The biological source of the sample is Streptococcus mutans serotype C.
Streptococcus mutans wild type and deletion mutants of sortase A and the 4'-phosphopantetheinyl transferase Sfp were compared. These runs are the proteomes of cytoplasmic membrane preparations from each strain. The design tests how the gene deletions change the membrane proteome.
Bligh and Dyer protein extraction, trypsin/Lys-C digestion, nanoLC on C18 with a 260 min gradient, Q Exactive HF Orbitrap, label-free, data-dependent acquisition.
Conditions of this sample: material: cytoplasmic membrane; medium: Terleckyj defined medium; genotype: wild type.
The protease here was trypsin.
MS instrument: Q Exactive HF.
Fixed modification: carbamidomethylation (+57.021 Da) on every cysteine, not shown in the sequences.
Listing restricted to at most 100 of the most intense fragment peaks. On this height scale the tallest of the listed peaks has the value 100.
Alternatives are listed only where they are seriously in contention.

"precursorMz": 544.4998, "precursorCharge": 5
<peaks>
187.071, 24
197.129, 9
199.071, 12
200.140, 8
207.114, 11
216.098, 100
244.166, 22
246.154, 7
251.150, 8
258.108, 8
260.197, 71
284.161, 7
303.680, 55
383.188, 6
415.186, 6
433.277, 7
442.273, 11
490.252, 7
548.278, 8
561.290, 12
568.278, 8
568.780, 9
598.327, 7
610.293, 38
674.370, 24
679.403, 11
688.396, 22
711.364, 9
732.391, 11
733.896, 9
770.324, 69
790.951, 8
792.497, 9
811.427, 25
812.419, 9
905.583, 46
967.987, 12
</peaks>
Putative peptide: TNIPVGELKEKEQSQLIHLADDLK
ID confidence: 90%
Next best: none in contention
Modifications: none
Chemical formula: C119H200N32O40
Intensity explained: 37%
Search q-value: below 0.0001
Source protein: ATP-dependent Clp protease ATP-binding subunit (IGS65_005135, A0AAX1JZI0)
Position in protein: 427-450
Observed mass: 2717.463 Da
Residues whose order the peaks leave open: T1-N2, I3-E7, L8-Q13, S14-I17, L23-K24
What each peak is: 199.071 -> b(2)-NH3 | 216.098 -> b(2) | 260.197 -> y(2) | 490.252 -> y(4) | 561.290 -> y(5) | 674.370 -> y(6) | 711.364 -> b(7) | 733.896 -> b(13)++ | 811.427 -> y(7)